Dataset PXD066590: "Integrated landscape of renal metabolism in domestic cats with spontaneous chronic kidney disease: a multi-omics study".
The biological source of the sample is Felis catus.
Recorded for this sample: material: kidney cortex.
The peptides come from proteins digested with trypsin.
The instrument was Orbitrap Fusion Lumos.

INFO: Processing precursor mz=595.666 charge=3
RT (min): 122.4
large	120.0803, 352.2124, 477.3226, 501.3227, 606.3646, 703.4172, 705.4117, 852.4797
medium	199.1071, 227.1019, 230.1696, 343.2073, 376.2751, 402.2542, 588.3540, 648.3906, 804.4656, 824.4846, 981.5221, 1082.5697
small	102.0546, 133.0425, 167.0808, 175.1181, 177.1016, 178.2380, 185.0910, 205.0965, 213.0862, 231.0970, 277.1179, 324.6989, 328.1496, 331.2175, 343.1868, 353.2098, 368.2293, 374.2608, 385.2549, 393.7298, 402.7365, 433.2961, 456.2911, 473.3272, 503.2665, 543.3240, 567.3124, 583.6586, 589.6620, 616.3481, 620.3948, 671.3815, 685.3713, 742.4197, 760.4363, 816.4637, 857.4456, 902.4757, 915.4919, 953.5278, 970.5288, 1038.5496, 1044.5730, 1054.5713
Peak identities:
mz,ion
376.2751,y1
477.3226,y2
606.3646,y3
703.4172,y4
352.2124,y4^2+
804.4656,y5
402.7365,y5^2+
331.2175,b1
402.2542,b2
501.3227,b3
648.3906,b4
705.4117,b5
852.4797,b6
981.5221,b7
1082.5697,b8
588.3540,y3-H2O
343.2073,y4-H2O^2+
393.7298,y5-H2O^2+
915.4919,y6-H2O
374.2608,a2
473.3272,a3
620.3948,a4
824.4846,a6
953.5278,a7
1054.5713,a8
589.6620,precursor-H2O^3+
177.1016,FG-CO internal
199.1071,TP internal
205.0965,FG internal
213.0862,ET-H2O internal
227.1019,PE internal
231.0970,ET internal
277.1179,FE internal
328.1496,ETP internal
102.0546,immonium E
120.0803,immonium F
230.1696,intact tag
Possible sequences:
* [+229.1629]-TAVFGFETPETK[+229.1629] (confident)
Modifications: a TMT 6/10/11-plex tag on the N-terminus and a TMT 6/10/11-plex tag on K12 | Intensity explained: 86% | Backbone bonds with an ion: 11 of 11 | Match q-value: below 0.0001 | Observed mass: 1783.976 Da | Residues the ladder does not order: none